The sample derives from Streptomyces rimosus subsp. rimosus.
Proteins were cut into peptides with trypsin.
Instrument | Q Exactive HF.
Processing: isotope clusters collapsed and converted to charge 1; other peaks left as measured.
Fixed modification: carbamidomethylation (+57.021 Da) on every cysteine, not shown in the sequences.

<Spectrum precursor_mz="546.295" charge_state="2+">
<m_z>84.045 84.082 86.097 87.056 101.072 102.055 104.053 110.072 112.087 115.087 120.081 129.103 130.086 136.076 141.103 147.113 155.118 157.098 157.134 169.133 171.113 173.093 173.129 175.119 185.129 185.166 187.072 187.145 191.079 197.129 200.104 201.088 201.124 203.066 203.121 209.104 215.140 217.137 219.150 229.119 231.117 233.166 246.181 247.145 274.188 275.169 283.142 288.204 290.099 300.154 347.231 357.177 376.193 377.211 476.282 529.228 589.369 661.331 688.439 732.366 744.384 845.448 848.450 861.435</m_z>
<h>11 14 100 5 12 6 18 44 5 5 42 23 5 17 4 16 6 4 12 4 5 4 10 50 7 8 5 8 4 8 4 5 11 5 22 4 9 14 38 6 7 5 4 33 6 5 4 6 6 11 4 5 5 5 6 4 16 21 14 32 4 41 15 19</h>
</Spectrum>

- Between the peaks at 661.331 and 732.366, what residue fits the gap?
  The residue matching the gap of 71.035 is alanine (A), residue mass 71.037.

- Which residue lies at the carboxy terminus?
  Arginine, R.

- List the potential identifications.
  VFLADAVSNR, 0.98

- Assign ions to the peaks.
  86.097 = L/I immonium, 175.119 = y1, 120.081 = F immonium, 845.448 = y8, 219.150 = a2, 247.145 = b2, 732.366 = y7, 661.331 = y6, 157.134 = int(LA-CO), 300.154 = int(LAD), 185.129 = int(LA), 376.193 = y3, 87.056 = N immonium, 112.087 = R-NH3 immonium, 187.072 = int(AD), 357.177 = int(ADAV), 171.113 = int(AV)

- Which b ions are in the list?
  b2.

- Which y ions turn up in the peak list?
  y1, y3, y6, y7 and y8.

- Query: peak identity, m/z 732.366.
  Ion y7 is the peak at m/z 732.366: the last 7 residues (ADAVSNR), charge 1+.